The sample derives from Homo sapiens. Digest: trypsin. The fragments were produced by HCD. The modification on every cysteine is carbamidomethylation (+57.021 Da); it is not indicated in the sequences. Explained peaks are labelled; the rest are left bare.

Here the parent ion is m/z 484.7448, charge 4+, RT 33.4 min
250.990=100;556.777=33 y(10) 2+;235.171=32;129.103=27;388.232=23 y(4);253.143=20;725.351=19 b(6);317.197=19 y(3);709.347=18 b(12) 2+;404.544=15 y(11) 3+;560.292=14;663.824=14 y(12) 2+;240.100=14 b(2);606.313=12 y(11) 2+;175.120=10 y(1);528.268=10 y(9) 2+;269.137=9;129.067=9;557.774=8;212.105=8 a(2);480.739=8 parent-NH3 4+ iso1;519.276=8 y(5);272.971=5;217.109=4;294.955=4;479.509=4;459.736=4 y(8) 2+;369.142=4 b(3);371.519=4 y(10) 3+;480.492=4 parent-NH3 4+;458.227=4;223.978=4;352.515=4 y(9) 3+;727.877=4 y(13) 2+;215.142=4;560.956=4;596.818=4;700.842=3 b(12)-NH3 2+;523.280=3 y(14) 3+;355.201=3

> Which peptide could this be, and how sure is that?
(-17.03)-QQELKDVGHRDQMAAAR (confidence 99%)

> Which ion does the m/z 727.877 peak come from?
The ion at m/z 727.877 is y(13) 2+, corresponding to the last 13 residues (KDVGHRDQMAAAR), charge 2+.

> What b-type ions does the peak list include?
b2, b3, b6 and b12.

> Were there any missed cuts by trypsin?
2 found, after K5 and R10.

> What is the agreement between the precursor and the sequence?
With a calculated m/z of 484.7418, the error comes to +6.2 ppm.